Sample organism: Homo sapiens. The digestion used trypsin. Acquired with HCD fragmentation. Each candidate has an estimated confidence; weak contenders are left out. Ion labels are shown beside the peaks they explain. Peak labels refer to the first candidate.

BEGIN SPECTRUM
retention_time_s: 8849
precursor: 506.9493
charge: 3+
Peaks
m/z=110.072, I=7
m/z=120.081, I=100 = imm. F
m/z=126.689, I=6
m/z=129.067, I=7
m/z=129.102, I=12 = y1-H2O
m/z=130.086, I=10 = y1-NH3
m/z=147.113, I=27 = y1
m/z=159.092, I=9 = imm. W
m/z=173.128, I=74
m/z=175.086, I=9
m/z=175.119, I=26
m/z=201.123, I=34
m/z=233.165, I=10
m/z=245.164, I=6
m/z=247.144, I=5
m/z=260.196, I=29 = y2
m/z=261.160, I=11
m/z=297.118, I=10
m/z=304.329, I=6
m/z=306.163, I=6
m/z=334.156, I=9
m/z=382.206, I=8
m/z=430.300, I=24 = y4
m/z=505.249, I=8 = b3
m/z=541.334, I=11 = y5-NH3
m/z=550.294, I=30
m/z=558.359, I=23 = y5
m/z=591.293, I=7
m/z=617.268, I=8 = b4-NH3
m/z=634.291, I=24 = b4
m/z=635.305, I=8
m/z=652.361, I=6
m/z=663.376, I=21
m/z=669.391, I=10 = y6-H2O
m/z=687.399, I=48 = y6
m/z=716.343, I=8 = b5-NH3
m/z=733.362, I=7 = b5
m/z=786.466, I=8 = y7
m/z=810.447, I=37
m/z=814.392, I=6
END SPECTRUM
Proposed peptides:
1. (+43.01)-FWKEVVEQGLLK (99%)
Mods: carbamylation on the N-terminus; Molecular formula: C72H111N17O19; Theoretical neutral mass: 1517.8242 Da; Explained intensity: 51%; Backbone bonds with an ion: 8 of 11; Measured neutral mass: 1517.826 Da